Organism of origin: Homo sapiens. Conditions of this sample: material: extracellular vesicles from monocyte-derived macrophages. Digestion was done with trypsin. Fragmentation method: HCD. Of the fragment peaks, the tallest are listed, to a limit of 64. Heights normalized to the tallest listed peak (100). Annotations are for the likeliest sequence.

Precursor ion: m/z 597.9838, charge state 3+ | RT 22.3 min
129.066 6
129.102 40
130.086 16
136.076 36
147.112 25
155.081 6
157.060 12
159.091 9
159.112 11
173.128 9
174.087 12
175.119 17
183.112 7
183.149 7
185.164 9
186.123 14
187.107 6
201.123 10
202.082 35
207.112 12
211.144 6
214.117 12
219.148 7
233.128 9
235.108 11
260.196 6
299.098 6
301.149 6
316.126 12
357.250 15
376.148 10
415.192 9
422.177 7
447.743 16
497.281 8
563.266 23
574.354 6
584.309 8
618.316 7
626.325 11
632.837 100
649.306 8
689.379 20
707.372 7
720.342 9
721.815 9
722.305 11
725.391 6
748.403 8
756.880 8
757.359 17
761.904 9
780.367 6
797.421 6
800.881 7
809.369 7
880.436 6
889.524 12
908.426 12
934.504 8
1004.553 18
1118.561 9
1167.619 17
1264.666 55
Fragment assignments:
- 147.112: y1 +K
- 260.196: y2 +L
- 357.250: y3 +P
- 889.524: y7
- 1004.553: y8 +D
- 1167.619: y9 +Y
- 584.309: y9 2+
- 1264.666: y10 +P
- 632.837: y10 2+
- 689.379: y11 2+ +I
- 202.082: b2 +NS
- 316.126: b3 +N
- 415.192: b4 +V
- 129.102: y1-H2O
- 130.086: y1-NH3
- 299.098: b3-NH3
- 174.087: a2
- 183.149: int. IP-CO
- 186.123: int. NV-CO
- 211.144: int. IP
- 214.117: int. NV
- 301.149: int. SNV
- 376.148: int. PYD
- 136.076: imm Y
Ranking:
  NSNVIPYDYNRVPLK, probability 0.99
Modified residues: none
Elemental formula: C81H126N22O24
Precursor mass error: -1.1 ppm
Species: Homo sapiens